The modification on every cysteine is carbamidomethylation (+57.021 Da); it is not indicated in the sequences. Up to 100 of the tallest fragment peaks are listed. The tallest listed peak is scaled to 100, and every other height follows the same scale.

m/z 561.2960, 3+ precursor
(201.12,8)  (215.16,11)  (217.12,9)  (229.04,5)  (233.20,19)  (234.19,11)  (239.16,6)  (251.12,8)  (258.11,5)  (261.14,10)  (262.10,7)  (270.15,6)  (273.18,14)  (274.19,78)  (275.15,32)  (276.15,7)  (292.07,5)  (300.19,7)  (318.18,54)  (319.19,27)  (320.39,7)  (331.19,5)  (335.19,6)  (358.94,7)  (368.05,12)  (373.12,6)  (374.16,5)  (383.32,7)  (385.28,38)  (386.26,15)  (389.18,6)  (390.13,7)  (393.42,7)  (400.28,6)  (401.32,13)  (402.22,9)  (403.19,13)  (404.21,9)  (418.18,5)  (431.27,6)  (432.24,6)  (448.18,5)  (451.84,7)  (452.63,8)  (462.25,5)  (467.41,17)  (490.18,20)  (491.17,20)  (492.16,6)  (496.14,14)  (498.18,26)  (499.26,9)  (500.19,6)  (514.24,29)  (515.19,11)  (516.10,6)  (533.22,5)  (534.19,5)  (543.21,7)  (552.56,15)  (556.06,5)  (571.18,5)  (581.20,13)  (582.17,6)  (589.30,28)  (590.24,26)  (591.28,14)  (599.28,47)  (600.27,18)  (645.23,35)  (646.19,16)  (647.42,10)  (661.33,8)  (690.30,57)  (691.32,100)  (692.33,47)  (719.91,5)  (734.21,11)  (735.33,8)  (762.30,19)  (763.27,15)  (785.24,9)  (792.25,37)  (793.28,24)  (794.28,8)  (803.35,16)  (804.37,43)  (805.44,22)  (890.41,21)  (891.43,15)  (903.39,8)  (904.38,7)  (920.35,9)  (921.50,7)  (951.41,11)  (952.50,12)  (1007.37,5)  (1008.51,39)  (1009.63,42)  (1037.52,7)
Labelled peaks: b3 383.32 | y3 385.28 | b4 498.18 | b4 iso1 499.26 | y4 514.24 | y4 iso1 515.19 | b5 599.28 | b5 iso1 600.27 | y5 645.23 | y5 iso1 646.19 | b6 762.30 | y6 792.25 | y6 iso1 793.28 | b7 890.41 | b7 iso1 891.43 | y7-NH3 903.39 | y7 920.35 | b8 1037.52
Rank 1: RLIDTYQFMEPLR
Match confidence: secure
Other contenders: n/a
Molecular formula: C76H120N20O21S
Monoisotopic mass: 1680.8658 Da
Mass error: +0.2 ppm
Matched intensity: 24%
Bonds covered: 8 of 12
Measured neutral mass: 1680.866 Da
Order not fixed by the main ion series: R1-I3, P11-R13

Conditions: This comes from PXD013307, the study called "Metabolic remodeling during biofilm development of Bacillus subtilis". The analysed material came from Bacillus subtilis subsp. subtilis NCIB 3610 = ATCC 6051 = DSM 10. Sample details: strain: NCIB 3610; material: pellicle biofilm cells; time: 32 h. Proteolytic enzyme: trypsin. Fragmentation | HCD. Fragment m/z values are accurate only to about 0.5.